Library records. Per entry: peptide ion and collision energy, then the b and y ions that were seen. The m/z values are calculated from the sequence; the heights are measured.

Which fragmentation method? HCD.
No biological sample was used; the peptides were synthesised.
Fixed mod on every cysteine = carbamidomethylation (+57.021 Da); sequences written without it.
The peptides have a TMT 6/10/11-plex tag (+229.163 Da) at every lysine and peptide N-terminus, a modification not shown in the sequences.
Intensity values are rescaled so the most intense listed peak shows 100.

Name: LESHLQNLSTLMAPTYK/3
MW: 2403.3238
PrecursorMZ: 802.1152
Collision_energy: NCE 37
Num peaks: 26
343.254 8 b1
348.698 28 b4^2
369.223 8 y4^2
376.276 40 y1
405.240 14 b5^2
469.269 42 b6^2
472.297 6 b2
526.290 87 b7^2
539.339 24 y2
559.329 12 b3
582.832 60 b8^2
626.348 10 b9^2
640.387 16 y3
676.872 5 b10^2
677.386 4 y10^2
696.388 31 b4
733.414 5 b11^2
734.408 4 y11^2
737.440 100 y4
808.477 28 y5
809.472 32 b5
937.530 7 b6
939.517 17 y6
1052.601 5 y7
1153.649 4 y8
1240.681 4 y9

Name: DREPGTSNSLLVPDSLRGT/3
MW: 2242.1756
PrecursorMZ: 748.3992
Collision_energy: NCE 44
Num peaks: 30
120.066 2 y1
177.087 2 y2
251.153 23 b2^2
315.674 12 b3^2
333.188 12 y3
345.197 29 b1
364.200 5 b4^2
373.196 7 y7^2
392.711 7 b5^2
443.235 7 b6^2
446.272 6 y4
486.751 17 b7^2
501.298 16 b2
533.304 100 y5
543.773 75 b8^2
587.289 71 b9^2
630.341 27 b3
643.831 23 b10^2
648.331 18 y6
700.373 7 b11^2
745.384 43 y7
844.452 12 y8
885.463 1 b6
957.536 8 y9
972.495 4 b7
1070.620 1 y10
1086.538 5 b8
1173.570 6 b9
1286.654 3 b10
1399.738 1 b11

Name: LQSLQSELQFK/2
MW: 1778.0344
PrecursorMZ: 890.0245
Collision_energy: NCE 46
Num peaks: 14
343.254 100 b1
376.276 44 y1
471.313 92 b2
523.344 34 y2
558.345 75 b3
651.403 12 y3
671.429 30 b4
764.487 8 y4
799.488 29 b5
886.520 15 b6
893.529 2 y5
980.561 4 y6
1015.562 14 b7
1128.646 3 b8

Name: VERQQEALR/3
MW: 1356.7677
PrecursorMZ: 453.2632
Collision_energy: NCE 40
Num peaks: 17
175.119 100 y1
288.203 9 y2
307.695 9 b3^2
329.239 24 b1
359.240 23 y3
371.724 3 b4^2
435.753 12 b5^2
450.754 8 y7^2
458.281 22 b2
488.283 19 y4
500.275 35 b6^2
515.275 4 y8^2
535.793 14 b7^2
614.382 7 b3
616.341 15 y5
744.400 8 y6
999.542 8 b6

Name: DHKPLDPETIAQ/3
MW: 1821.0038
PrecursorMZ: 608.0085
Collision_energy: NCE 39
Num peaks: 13
147.076 34 y1
218.114 20 y2
345.197 13 b1
420.261 30 b3^2
468.787 3 b4^2
482.256 4 b2
525.329 8 b5^2
582.843 100 b6^2
631.369 1 b7^2
695.890 9 b8^2
746.414 2 b9^2
839.514 2 b3
1164.678 2 b6

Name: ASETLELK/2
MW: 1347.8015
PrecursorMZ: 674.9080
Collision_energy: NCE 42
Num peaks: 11
301.207 90 b1
376.276 100 y1
388.239 45 b2
489.360 63 y2
517.282 68 b3
618.330 58 b4
618.402 13 y3
860.456 47 b6
961.577 3 y6
973.540 8 b7
1048.609 7 y7

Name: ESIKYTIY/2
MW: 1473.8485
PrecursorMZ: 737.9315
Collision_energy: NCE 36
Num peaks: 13
182.081 3 y1
295.165 3 y2
359.213 22 b1
446.245 27 b2
458.797 30 b4^2
540.329 46 b5^2
559.329 24 b3
590.853 100 b6^2
647.395 37 b7^2
916.534 23 y5
1029.618 6 y6
1116.650 18 y7
1180.698 2 b6

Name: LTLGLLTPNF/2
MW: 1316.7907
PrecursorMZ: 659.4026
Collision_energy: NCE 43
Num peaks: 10
166.086 5 y1
280.129 5 y2
343.254 25 b1
377.182 7 y3
444.302 27 b2
557.386 20 b3
614.407 100 b4
727.492 72 b5
840.576 19 b6
941.623 3 b7

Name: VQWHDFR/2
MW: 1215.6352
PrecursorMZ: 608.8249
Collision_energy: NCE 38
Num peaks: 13
175.119 18 y1
322.187 100 y2
329.239 14 b1
390.721 3 b4^2
437.214 2 y3
448.235 14 b5^2
457.297 25 b2
574.273 2 y4
643.377 10 b3
760.353 2 y5
780.435 4 b4
888.411 4 y6
895.462 18 b5

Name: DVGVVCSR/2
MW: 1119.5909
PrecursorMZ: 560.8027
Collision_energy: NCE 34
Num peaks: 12
175.119 45 y1
262.151 8 y2
345.197 81 b1
422.182 5 y3
444.266 21 b2
501.287 27 b3
521.250 7 y4
600.355 100 b4
677.340 47 y6
699.424 87 b5
776.408 88 y7
859.455 19 b6

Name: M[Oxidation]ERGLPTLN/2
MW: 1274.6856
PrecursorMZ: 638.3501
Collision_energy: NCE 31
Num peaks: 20
133.061 32 y1
246.145 26 y2
347.193 3 y3
360.189 5 b4^2
377.206 3 b1
416.731 20 b5^2
444.245 63 y4
465.257 11 b6^2
506.248 7 b2
515.781 55 b7^2
557.329 16 y5
572.323 100 b8^2
614.351 3 y6
662.349 6 b3
719.371 3 b4
770.452 17 y7
832.455 21 b5
899.495 21 y8
1030.555 19 b7
1143.639 8 b8